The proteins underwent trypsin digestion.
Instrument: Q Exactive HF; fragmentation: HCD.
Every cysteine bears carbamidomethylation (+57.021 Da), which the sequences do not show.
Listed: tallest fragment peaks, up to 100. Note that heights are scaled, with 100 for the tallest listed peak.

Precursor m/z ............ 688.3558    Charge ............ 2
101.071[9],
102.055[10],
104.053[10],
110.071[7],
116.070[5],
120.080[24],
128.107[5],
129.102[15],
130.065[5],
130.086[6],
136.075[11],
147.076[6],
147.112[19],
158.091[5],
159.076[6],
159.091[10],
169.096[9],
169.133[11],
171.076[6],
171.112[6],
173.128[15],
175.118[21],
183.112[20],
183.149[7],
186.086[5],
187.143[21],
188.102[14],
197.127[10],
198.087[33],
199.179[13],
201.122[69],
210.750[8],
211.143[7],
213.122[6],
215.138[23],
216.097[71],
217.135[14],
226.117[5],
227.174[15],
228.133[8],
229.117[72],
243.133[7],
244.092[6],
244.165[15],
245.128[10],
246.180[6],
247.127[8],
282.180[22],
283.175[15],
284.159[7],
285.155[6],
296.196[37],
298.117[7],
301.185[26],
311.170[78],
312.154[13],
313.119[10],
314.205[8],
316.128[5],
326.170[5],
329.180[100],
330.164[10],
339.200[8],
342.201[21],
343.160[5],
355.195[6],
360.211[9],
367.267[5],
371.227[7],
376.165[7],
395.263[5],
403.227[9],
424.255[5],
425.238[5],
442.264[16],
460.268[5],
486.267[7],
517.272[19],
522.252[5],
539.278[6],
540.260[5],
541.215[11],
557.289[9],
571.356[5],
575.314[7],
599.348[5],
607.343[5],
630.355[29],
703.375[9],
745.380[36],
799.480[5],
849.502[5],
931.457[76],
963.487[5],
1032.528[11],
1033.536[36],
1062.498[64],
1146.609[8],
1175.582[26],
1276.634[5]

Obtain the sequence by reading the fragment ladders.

The precursor appears at m/z 688.3558 with charge 2+; its neutral mass is 1374.697 Da.

y series, read from the C-terminus, starting from water plus a proton (19.018):
y1 175.118: +156.100 = R
y3 403.227: +228.109 = maybe D + L/I, or E + V, or M + P; order not shown
y5 630.355: +227.128 = maybe A + R, or L/I + N, or Q + V; order not shown
y6 745.380: +115.025 = D
y7 931.457: +186.077 = W
y8 1062.498: +131.041 = M
y9 1175.582: +113.084 = L/I
y10 1276.634: +101.052 = T
What is left from the last y ion to MH+: 99.07 = V

Stepping through the b ions from the N-terminus, beginning from a proton (1.007):
b2 201.122: +200.115 = maybe L/I + S, or T + V; order not shown
b3 314.205: +113.083 = L/I

Putting the steps together: VTLMWD<gap 227.128><gap 228.109>R. This is not a full sequence. L = Leu or Ile.

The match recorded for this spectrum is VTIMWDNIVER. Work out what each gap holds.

227.128 = NI (calculated 227.127)
228.109 = VE (calculated 228.111)
Peptide mass: 1374.697 Da (calculated).

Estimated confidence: very high
Peak assignments:
102.055,immonium E
104.053,immonium M
158.091,y_1-NH3
159.091,immonium W
173.128,a_2
175.118,y_1
183.112,b_2-H2O
201.122,b_2
296.196,b_3-H2O
314.205,b_3
342.201,int(IVE)
343.160,int(DNI)
403.227,y_3
630.355,y_5
745.380,y_6
931.457,y_7
1062.498,y_8
1175.582,y_9
1276.634,y_10